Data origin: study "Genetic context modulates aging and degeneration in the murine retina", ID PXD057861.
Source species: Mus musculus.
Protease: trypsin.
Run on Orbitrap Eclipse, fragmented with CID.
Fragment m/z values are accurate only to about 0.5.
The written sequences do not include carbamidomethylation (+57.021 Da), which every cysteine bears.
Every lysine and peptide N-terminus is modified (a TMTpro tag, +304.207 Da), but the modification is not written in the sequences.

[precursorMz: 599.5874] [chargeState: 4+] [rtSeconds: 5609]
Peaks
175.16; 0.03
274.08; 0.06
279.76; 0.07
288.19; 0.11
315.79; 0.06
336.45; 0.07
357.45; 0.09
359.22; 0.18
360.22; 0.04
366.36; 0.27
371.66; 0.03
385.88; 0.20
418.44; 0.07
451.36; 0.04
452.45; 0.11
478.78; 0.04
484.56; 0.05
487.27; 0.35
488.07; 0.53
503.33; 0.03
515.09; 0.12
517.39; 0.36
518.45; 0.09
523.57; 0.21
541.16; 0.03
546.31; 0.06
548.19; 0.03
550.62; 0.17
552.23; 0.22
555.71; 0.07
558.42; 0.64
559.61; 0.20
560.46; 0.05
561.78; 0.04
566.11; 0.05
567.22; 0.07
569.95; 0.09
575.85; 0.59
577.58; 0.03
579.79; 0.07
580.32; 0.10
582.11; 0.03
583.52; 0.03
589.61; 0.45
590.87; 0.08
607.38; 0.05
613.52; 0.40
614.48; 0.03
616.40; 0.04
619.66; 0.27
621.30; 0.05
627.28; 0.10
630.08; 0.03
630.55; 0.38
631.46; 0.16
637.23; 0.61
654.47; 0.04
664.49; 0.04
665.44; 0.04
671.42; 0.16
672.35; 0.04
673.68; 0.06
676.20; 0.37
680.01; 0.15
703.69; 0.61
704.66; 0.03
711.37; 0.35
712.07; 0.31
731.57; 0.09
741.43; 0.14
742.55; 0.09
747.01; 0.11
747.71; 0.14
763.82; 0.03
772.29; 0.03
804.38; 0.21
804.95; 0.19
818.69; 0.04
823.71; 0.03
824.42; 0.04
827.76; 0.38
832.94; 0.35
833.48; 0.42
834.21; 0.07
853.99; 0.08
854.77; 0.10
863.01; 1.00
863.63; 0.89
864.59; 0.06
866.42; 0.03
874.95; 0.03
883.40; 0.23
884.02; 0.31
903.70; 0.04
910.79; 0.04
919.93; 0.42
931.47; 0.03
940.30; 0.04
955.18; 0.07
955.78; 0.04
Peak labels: [(175.16, "y1+ +R"), (288.19, "y2+ +I"), (359.22, "y3+ +A"), (487.27, "y4+ +Q"), (558.42, "y5+ +A"), (671.42, "y6+ +L"), (619.66, "y11++"), (676.20, "y12++ +L"), (711.37, "y13++ +A"), (747.01, "y14++ +A"), (804.38, "y15++ +D"), (832.94, "y16++ +G"), (883.40, "y17++ +T"), (589.61, "y17+++"), (627.28, "y18+++ +I"), (418.44, "b1+ +I"), (517.39, "b2+ +V"), (630.55, "b3+ +I"), (731.57, "b4+ +T"), (903.70, "b6+ +GD"), (637.23, "b10++"), (827.76, "b13++ +HDQ"), (863.01, "b14++ +A"), (919.93, "b15++ +L"), (955.18, "b16++ +A"), (853.99, "b14-H2O++"), (360.22, "y3+ M+1"), (518.45, "b2+ M+1"), (559.61, "y5+ M+1"), (631.46, "b3+ M+1"), (672.35, "y6+ M+1")]
ID: IVITGDAALDHDQALAQAIR
Estimated confidence: 0.99
PTMs: only the fixed ones
Chemical formula: C98[13C]7H176N28[15N]2O33
Bond coverage: 17 of 19
Protein match: Band 4.1-like protein 2 (Epb41l2, O70318)
Protein positions: 941-960
Organism: Mus musculus
Measured neutral mass: 2394.320 Da
Order taken from the database: H11-Q13